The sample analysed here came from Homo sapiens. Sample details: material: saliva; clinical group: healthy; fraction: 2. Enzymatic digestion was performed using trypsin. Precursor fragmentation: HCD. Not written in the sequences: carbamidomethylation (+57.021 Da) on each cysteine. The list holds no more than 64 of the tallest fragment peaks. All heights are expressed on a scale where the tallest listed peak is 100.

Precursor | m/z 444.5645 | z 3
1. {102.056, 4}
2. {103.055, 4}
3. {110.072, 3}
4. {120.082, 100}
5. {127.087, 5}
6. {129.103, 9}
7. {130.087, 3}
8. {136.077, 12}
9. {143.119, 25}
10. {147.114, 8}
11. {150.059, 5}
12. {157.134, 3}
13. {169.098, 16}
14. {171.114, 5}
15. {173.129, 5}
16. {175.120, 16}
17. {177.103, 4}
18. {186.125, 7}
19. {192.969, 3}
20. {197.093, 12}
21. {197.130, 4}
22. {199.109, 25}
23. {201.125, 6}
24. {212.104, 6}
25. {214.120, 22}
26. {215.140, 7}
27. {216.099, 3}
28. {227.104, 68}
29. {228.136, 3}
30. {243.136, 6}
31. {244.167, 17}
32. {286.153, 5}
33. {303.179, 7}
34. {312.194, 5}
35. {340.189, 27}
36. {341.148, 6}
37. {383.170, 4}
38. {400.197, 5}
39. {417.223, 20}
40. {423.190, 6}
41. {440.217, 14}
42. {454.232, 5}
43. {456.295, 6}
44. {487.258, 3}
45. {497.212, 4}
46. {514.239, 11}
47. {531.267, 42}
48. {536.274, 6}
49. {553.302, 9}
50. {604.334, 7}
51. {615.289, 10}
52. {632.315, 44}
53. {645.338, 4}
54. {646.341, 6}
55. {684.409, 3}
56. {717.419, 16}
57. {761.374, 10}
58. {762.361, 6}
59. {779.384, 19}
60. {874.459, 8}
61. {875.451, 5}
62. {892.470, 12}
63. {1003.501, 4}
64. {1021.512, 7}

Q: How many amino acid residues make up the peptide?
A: It contains 11 residues.

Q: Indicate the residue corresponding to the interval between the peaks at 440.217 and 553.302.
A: The separation is 113.085, consistent with leucine or isoleucine (L/I) at residue mass 113.084.

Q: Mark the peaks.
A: 175.12 y1 | 303.18 y2 | 417.22 y3 | 531.27 y4 | 632.32 y5 | 779.38 y6 | 892.47 y7 | 1021.51 y8 | 214.12 b2 | 440.22 b4 | 553.30 b5 | 286.15 y2-NH3 | 400.20 y3-NH3 | 514.24 y4-NH3 | 615.29 y5-NH3 | 761.37 y6-H2O | 762.36 y6-NH3 | 874.46 y7-H2O | 1003.50 y8-H2O | 197.09 b2-NH3 | 423.19 b4-NH3 | 536.27 b5-NH3 | 186.13 a2 | 199.11 int. PE-CO | 212.10 int. NP | 215.14 int. EI-CO | 216.10 int. TN | 227.10 int. PE | 243.14 int. EI | 340.19 int. PEI | 341.15 int. NPE | 454.23 int. NPEI | 487.26 int. PEIF | 102.06 immonium E | 120.08 immonium F

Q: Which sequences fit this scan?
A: VNPEIFTNNQR - 0.99